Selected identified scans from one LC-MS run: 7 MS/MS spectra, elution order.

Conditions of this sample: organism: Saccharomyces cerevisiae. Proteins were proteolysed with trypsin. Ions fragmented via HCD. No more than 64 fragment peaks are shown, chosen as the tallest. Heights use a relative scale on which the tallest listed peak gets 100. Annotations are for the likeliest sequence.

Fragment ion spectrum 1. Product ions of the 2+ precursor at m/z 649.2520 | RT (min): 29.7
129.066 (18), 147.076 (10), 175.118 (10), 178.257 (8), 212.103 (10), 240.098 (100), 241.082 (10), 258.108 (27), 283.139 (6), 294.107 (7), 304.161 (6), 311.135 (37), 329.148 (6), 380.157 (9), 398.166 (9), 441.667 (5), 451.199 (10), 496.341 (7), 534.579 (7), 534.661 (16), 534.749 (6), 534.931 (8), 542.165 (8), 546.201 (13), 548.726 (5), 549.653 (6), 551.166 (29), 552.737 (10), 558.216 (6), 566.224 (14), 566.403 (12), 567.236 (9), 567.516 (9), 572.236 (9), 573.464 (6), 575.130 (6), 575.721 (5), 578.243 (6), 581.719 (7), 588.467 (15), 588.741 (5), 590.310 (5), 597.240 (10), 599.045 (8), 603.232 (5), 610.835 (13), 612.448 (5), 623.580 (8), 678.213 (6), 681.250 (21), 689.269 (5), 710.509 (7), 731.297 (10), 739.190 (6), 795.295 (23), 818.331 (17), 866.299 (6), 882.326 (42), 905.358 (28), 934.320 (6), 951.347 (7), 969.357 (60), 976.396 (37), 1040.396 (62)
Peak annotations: 175.118 y1, 304.161 y2, 451.199 y3, 566.224 y4, 681.250 y5, 795.295 y6, 882.326 y7, 441.667 y7^2, 969.357 y8, 1040.396 y9, 258.108 b2, 329.148 b3, 731.297 y6-CH4SO, 818.331 y7-CH4SO, 905.358 y8-CH4SO, 951.347 y8-H2O, 976.396 y9-CH4SO, 575.721 y10-H2O^2, 240.098 b2-H2O, 241.082 b2-NH3, 311.135 b3-H2O, 398.166 b4-H2O
Call: EQASSNDDM[+15.9949]ER - 99%
Modified residues: oxidation on M9 | Precursor error: +0.5 ppm | Intensity explained: 60% | Backbone bonds with an ion: 9 of 10 | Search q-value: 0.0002 | Neutral mass: 1296.489 Da | Stretches of unproven order: E1-Q2

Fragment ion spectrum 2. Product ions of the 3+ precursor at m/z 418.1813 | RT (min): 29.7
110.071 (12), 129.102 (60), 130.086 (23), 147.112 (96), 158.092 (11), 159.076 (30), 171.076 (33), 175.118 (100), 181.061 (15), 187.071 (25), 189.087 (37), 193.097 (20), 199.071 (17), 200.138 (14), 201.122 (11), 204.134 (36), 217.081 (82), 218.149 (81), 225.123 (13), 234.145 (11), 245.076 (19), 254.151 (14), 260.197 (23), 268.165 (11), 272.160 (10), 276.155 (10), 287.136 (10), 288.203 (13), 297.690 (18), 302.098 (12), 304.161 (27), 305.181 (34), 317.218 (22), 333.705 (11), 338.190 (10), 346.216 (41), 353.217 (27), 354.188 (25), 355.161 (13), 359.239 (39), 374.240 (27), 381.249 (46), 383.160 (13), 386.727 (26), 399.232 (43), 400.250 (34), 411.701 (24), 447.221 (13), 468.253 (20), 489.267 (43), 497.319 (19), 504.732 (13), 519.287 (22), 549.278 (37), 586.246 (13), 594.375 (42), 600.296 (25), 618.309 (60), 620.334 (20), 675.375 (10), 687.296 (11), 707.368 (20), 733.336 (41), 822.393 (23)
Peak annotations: 175.118 y1, 519.287 y4, 620.334 y5, 707.368 y6, 354.188 y6^2, 822.393 y7, 411.701 y7^2, 447.221 y8^2, 504.732 y9^2, 245.076 b2, 158.092 y1-NH3, 217.081 a2, 302.098 internal-DAD
Call: DEDADSTTKDR - 99%
Modified residues: none | Precursor error: +0.5 ppm | Intensity explained: 22% | Backbone bonds with an ion: 7 of 10 | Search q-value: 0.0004 | Neutral mass: 1251.522 Da | Stretches of unproven order: D1-E2, T8-D10

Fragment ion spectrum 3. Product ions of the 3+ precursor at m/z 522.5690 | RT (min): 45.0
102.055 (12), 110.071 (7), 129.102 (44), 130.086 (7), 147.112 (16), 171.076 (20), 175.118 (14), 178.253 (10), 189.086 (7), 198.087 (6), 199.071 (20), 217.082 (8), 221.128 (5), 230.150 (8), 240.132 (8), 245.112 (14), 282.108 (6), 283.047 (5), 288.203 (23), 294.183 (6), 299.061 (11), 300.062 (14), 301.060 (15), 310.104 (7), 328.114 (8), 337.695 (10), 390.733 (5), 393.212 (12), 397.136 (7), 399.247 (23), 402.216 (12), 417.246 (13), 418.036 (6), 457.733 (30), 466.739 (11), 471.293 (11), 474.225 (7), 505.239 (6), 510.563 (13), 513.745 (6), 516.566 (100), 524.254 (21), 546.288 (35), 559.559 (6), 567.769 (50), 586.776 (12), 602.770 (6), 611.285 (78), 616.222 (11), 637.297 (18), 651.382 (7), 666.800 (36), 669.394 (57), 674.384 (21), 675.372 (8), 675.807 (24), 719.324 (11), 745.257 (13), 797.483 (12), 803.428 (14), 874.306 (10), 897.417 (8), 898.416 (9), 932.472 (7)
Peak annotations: 175.118 y1, 288.203 y2, 417.246 y3, 546.288 y4, 674.384 y5, 337.695 y5^2, 803.428 y6, 402.216 y6^2, 932.472 y7, 466.739 y7^2, 524.254 y8^2, 567.769 y9^2, 611.285 y10^2, 675.807 y11^2, 719.324 y12^2, 393.212 y6-H2O^2, 457.733 y7-H2O^2, 602.770 y10-NH3^2, 666.800 y11-H2O^2, 198.087 b2-H2O, 199.071 b2-NH3, 328.114 b3-NH3, 616.222 b6-H2O, 745.257 b7-H2O, 874.306 b8-H2O, 516.566 parent-H2O^3, 189.086 internal-SE-CO, 217.082 internal-SE, 102.055 imm. E
Call: QSESSDEEKEELR - 99%
Modified residues: none | Precursor error: -0.1 ppm | Intensity explained: 59% | Backbone bonds with an ion: 12 of 12 | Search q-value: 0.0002 | Neutral mass: 1564.685 Da | Stretches of unproven order: none

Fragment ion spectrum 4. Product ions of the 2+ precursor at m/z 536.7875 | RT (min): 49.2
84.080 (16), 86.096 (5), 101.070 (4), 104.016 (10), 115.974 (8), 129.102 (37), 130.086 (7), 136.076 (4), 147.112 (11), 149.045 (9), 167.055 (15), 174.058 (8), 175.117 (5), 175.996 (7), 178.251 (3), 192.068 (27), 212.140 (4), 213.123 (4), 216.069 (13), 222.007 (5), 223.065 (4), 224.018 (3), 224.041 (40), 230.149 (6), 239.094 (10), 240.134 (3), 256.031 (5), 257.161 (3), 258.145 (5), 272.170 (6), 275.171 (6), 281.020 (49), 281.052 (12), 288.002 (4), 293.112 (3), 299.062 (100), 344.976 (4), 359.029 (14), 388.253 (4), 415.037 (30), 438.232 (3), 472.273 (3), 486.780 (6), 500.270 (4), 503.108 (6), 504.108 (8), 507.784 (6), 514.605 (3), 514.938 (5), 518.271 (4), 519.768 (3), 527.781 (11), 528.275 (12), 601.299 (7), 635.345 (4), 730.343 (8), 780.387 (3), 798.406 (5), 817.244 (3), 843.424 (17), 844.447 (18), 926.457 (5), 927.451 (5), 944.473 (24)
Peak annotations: 147.112 y1, 275.171 y2, 438.232 y3, 601.299 y4, 730.343 y5, 843.424 y6, 944.473 y7, 230.149 b2, 472.273 b4, 635.345 b5, 798.406 b6, 926.457 b7, 129.102 y1-H2O, 130.086 y1-NH3, 257.161 y2-H2O, 258.145 y2-NH3, 927.451 y7-NH3, 212.140 b2-H2O, 213.123 b2-NH3, 780.387 b6-H2O, 527.781 parent-H2O^2, 528.275 parent-NH3^2, 84.080 imm. K-NH3, 86.096 imm. L/I, 101.070 imm. Q, 136.076 imm. Y
Call: KTIEYYQK - 99%
Modified residues: none | Precursor error: +0.4 ppm | Intensity explained: 32% | Backbone bonds with an ion: 7 of 7 | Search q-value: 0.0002 | Neutral mass: 1071.560 Da | Stretches of unproven order: none

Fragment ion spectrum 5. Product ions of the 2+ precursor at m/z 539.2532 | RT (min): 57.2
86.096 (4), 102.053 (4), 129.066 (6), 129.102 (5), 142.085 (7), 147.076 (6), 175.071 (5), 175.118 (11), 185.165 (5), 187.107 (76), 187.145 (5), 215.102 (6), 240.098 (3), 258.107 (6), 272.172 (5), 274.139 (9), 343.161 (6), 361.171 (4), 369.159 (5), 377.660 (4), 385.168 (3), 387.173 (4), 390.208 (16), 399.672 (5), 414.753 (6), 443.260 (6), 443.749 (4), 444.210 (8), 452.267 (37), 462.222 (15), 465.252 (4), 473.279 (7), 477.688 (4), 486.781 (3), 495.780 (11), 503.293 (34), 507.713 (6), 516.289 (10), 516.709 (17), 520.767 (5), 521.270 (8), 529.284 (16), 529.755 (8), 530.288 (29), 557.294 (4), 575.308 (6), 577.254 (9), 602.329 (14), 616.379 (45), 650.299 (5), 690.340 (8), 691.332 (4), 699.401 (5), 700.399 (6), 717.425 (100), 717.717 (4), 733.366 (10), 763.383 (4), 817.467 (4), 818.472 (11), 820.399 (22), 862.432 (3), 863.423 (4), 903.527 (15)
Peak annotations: 175.118 y1, 473.279 y4, 602.329 y5, 733.366 y6, 820.399 y7, 129.066 b2, 258.107 b3, 240.098 b3-H2O, 86.096 imm. L/I, 102.053 imm. E
Call: AGESMEQGLR - 90%
Modified residues: none | Precursor error: -0.2 ppm | Intensity explained: 12% | Backbone bonds with an ion: 6 of 9 | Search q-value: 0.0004 | Neutral mass: 1076.492 Da | Stretches of unproven order: A1-G2, Q7-L9

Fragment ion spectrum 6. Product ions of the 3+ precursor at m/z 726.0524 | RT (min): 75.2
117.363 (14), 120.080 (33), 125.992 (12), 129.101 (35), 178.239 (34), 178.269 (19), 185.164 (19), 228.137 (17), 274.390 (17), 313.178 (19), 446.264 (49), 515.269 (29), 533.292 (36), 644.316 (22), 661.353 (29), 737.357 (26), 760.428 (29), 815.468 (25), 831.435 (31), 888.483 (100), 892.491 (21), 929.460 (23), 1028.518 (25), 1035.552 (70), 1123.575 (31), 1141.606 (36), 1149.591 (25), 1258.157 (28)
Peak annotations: 446.264 y4, 533.292 y5, 661.353 y6, 760.428 y7, 888.483 y9, 1035.552 y10, 1028.518 b9, 1141.606 b10, 129.101 y1-H2O, 185.164 a2, 228.137 internal-VQ, 120.080 imm. F
Call: VLKEQC[+71.0371]QGALFGAVQSPTTK - 90%
Neutral mass: 2175.135 Da

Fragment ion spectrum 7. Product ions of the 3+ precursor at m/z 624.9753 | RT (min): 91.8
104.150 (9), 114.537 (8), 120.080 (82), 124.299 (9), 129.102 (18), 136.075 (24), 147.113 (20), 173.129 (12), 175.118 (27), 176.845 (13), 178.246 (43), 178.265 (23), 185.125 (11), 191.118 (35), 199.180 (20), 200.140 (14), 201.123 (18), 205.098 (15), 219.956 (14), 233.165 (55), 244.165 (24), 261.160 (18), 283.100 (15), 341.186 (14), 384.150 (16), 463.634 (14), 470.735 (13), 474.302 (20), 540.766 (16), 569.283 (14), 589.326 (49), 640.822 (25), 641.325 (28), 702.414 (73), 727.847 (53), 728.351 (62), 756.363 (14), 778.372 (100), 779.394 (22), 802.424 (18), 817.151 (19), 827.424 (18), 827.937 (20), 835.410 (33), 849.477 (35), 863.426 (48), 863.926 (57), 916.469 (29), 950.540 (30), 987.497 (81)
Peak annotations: 175.118 y1, 802.424 y7, 540.766 y9^2, 640.822 y11^2, 727.847 y12^2, 778.372 y13^2, 863.426 y15^2, 205.098 b2, 120.080 imm. F, 641.325 y11^2 13C, 728.351 y12^2 13C, 863.926 y15^2 13C
Call: FGLTC[+71.0371]TVFMGAEDVRR - 90%
Neutral mass: 1871.904 Da